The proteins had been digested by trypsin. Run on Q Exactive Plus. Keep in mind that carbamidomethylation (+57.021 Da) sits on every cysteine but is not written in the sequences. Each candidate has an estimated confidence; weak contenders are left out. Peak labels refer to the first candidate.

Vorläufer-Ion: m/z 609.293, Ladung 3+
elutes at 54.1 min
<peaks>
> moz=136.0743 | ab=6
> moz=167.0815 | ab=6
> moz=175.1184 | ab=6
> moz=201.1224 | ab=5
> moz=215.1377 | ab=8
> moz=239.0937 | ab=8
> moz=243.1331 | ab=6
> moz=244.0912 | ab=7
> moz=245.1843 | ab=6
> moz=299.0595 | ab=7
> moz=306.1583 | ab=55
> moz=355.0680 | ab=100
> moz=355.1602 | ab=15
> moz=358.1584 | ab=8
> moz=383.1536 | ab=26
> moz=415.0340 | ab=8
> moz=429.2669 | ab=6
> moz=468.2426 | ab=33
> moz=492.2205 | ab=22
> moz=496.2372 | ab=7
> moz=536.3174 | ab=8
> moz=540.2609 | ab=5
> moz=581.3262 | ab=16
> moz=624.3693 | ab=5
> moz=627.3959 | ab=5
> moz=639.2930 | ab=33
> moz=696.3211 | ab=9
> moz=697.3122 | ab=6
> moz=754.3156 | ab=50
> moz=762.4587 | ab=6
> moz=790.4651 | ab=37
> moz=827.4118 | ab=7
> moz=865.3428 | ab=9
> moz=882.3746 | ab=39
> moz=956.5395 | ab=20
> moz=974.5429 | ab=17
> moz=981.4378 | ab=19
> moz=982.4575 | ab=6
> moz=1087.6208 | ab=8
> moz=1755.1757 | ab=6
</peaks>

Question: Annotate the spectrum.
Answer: y2+ 306.1583; y6+ 754.3156; y7+ 882.3746; y5+ 639.2930; y4+ 492.2205; y8+ 981.4378; y7-NH3+ 865.3428; b3+ 358.1584; a2+ 215.1377; b8-H2O+ 827.4118; int QD 244.0912; b2+ 243.1331; y1+ 175.1184; b5-H2O+ 540.2609; int LS 201.1224

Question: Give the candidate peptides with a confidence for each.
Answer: LEDLSSSIVQDFADMR
Reliability: very high

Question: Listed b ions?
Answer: b2 and b3.

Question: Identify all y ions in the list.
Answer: y1, y2, y4, y5, y6, y7 and y8.